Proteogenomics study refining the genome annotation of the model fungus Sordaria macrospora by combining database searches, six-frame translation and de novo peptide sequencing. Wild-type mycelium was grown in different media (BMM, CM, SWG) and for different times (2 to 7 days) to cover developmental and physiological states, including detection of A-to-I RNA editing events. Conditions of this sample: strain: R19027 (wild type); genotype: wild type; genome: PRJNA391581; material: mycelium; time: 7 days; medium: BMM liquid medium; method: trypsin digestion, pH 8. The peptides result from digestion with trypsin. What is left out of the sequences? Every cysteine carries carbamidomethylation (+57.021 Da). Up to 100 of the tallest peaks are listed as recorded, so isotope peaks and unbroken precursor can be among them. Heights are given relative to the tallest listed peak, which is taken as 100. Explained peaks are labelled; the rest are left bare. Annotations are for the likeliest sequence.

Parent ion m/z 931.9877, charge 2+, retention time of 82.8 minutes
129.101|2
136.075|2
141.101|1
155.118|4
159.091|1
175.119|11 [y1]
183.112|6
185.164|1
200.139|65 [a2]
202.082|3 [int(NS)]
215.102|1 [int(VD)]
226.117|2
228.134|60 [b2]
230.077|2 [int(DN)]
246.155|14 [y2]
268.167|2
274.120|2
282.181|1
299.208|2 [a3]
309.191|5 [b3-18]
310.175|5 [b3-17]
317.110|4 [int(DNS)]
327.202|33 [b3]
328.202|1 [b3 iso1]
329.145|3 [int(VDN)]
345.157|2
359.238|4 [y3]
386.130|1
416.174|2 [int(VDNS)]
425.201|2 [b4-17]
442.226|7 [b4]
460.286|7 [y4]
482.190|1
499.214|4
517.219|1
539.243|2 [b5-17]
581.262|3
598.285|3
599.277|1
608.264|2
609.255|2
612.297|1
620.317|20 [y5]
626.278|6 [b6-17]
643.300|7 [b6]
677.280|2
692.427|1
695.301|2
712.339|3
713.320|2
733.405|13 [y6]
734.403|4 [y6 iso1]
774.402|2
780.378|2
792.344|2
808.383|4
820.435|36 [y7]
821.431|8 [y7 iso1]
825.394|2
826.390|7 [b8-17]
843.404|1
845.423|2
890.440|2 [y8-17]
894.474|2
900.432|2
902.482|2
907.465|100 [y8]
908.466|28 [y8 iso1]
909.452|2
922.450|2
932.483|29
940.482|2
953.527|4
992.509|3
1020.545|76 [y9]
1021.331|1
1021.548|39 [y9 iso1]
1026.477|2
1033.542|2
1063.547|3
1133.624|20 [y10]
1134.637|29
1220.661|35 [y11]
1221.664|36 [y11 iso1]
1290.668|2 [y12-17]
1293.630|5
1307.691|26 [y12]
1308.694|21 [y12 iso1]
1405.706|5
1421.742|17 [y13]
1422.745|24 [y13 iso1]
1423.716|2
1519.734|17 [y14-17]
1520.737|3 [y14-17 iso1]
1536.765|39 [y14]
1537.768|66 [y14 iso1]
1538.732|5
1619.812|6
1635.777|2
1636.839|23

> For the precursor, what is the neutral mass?
It comes to 1861.961 Da, via (m/z − 1.00728) × 2.

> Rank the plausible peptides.
NLVDNSSLLSSLCTIAR
Posterior probability: 0.99
Likely interfering peptide: ICLAITEAFAGSDVAGLR, 2+, precursor 932.49. Ions: 274.120 b2; 774.402 y8; 992.509 y10; 1063.547 y11; 1293.630 y13